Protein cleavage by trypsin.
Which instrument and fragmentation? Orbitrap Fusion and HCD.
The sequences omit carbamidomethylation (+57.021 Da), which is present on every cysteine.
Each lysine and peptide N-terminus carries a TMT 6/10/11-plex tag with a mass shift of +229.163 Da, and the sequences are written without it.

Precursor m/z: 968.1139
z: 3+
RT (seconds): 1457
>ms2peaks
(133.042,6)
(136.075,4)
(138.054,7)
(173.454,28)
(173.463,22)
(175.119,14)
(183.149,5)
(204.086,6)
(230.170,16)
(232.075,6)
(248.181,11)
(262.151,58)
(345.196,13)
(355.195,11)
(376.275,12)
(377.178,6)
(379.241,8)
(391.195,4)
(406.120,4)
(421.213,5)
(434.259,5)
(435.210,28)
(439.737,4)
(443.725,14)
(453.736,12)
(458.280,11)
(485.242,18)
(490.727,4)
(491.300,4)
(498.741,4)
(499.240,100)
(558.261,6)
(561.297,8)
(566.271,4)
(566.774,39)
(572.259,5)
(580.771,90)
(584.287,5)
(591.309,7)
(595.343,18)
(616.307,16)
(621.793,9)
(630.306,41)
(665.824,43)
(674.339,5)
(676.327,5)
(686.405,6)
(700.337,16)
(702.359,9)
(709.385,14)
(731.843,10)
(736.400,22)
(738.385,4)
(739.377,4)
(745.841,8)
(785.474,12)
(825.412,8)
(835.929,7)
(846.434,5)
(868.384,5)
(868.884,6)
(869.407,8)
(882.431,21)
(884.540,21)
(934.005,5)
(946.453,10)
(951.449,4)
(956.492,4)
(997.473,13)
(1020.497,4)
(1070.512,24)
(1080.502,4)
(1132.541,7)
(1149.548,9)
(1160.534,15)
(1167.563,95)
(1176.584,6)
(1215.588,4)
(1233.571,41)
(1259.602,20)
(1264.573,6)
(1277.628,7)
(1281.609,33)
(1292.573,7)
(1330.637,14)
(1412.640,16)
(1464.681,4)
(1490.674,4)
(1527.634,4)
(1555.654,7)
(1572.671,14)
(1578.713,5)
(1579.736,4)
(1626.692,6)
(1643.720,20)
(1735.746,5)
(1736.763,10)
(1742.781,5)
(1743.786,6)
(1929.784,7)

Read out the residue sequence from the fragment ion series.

The precursor ion at m/z 968.1139 carries charge 3+, so its neutral mass is 2901.320 Da.

y series, C-terminal end first, starting from the mass of water plus a proton (19.018):
y1 175.119: +156.101 = R
y2 262.151: +87.032 = S
y3 377.178: +115.027 = D
y5 591.309: +214.131 = a gap consistent with L/I + T
y6 738.385: +147.076 = F
y7 825.412: +87.027 = S
y8 882.431: +57.019 = G
y10 1070.512: +188.081 = a gap consistent with G + M, or S + T
y11 1167.563: +97.051 = P
y12 1281.609: +114.046 = N
y13 1412.640: +131.031 = M
y14 1572.671: +160.031 = C(+57.02)
y15 1643.720: +71.049 = A
y16 1742.781: +99.061 = V
Remainder from the last y ion to MH+: 1159.55 = unidentified residues

Here is the b series, read from the N-terminus and starting from a proton (1.007):
b1 345.196: +344.189 = D with the terminal +229.16
b2 458.280: +113.084 = L/I
b3 595.343: +137.063 = H
b4 709.385: +114.042 = N
b5 869.407: +160.022 = C(+57.02)
b6 997.473: +128.066 = Q
b7 1160.534: +163.061 = Y
b8 1259.602: +99.068 = V
b9 1330.637: +71.035 = A
b10 1490.674: +160.037 = C(+57.02)
b12 1735.746: +245.072 = a gap consistent with M + N

Sequence with mass gaps: DLHNCQYVACMNP{188.081}GSF{214.131}DSR. L = Leu or Ile.

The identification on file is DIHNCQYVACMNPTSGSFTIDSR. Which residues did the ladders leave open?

Gap 188.081 -> TS (188.080)
Gap 214.131 -> TI (214.132)
Calculated mass 2901.305 Da; observed 2901.320 Da.

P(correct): 99%
Fragment assignments:
y1	175.119
y2	262.151
y3	377.178
y5	591.309
y6	738.385
y7	825.412
y8	882.431
y10	1070.512
y11	1167.563
y11 2+	584.287
y12	1281.609
y13	1412.640
y14	1572.671
y15	1643.720
y16	1742.781
b1	345.196
b2	458.280
b3	595.343
b4	709.385
b4 2+	355.195
b5	869.407
b5 2+	435.210
b6	997.473
b6 2+	499.240
b7	1160.534
b7 2+	580.771
b8	1259.602
b8 2+	630.306
b9	1330.637
b9 2+	665.824
b10	1490.674
b10 2+	745.841
b12	1735.746
b12 2+	868.384
y9-H2O	951.449
y11-H2O	1149.548
y12-NH3	1264.573
y14-NH3	1555.654
y15-NH3	1626.692
b6-NH3 2+	490.727
b7-NH3 2+	572.259
b8-NH3 2+	621.793
a7	1132.541
internal-AC	232.075
internal-QYV	391.195
internal-CMN	406.120
imm. C(cam)	133.042
imm. Y	136.075
tag ion	230.170
b12 2+ iso1	868.884
b12 iso1	1736.763
y16 iso1	1743.786